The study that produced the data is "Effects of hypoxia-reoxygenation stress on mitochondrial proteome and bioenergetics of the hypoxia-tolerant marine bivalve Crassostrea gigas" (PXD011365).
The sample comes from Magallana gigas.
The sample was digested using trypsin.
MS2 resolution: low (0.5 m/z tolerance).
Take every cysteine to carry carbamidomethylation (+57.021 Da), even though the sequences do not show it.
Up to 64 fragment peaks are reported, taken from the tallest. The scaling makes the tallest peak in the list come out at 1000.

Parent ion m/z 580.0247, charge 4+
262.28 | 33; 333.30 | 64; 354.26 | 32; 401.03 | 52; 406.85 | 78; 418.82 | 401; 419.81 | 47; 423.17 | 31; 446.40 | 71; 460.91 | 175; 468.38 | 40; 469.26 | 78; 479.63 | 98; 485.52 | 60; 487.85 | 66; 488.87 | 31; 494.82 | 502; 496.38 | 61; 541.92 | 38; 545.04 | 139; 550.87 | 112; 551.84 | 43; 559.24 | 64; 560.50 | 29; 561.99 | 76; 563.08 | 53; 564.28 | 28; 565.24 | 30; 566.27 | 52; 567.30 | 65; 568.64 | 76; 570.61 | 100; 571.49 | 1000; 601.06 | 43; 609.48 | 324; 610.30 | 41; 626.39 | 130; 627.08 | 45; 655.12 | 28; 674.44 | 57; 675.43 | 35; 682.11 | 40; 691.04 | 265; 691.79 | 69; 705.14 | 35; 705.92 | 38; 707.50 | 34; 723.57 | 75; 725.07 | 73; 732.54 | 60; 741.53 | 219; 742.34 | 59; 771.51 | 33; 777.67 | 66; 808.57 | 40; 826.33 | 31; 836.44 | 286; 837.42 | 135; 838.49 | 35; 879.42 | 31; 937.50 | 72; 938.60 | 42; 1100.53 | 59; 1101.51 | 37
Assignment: WVHPEIDNPEYTPDSNLYK [0.90]
Molecular formula: C106H149N25O34
Mass error: -0.1 ppm
Matched intensity: 33%
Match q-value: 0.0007
Neutral mass: 2316.070 Da
Order taken from the database: W1-P9, P13-K19
Ions assigned: 418.82 y7(2+) | 545.04 b9(2+) | 550.87 y9(2+) | 609.48 b10(2+) | 691.04 b11(2+) | 741.53 b12(2+) | 836.44 y7 | 837.42 y7 M+1 | 937.50 y8 | 938.60 y8 M+1 | 1100.53 y9 | 1101.51 y9 M+1